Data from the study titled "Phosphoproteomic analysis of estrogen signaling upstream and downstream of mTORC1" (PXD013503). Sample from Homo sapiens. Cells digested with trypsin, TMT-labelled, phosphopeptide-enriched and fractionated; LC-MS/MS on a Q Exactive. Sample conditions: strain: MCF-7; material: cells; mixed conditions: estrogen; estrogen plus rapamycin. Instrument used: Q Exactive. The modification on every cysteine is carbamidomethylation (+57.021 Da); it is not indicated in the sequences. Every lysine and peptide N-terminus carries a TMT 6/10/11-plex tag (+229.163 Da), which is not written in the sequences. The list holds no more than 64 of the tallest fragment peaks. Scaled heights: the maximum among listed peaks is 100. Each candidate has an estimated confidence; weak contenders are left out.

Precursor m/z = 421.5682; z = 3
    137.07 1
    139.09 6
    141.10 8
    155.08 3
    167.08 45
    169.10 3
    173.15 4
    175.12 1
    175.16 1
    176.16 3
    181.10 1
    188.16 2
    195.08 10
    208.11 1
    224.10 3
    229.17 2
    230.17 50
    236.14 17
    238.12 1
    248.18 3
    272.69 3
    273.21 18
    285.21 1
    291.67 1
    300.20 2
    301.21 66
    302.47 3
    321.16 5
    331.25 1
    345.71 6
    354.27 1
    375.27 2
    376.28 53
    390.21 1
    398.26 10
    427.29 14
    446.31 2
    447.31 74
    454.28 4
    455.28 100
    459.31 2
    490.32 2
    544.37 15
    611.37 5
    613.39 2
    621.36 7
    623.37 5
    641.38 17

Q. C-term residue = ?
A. Lysine, symbol K.

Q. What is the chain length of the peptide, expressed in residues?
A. Residues: 8.

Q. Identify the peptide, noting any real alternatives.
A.
1. APGPS[+79.9663]PAK, 90%
2. QS[+79.9663]PPPAK, 10%
Different peptides fit this precursor.

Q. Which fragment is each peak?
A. 455.28 = b(3), 447.31 = y(2), 301.21 = b(1), 376.28 = y(1), 230.17 = whole tag, 273.21 = a(1), 544.37 = y(3), 427.29 = a(3), 398.26 = b(2), 141.10 = internal-PA-CO, 621.36 = b(5)-H3PO4, 155.08 = internal-PG, 272.69 = y(3)²⁺, 169.10 = internal-PA, 613.39 = y(4)-H3PO4

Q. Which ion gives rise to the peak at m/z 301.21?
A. The signal at m/z 301.21 is annotated b(1): the first residue (A), charge 1+.

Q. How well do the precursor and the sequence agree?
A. Using the theoretical m/z of 421.5685, one obtains an error of -0.8 ppm.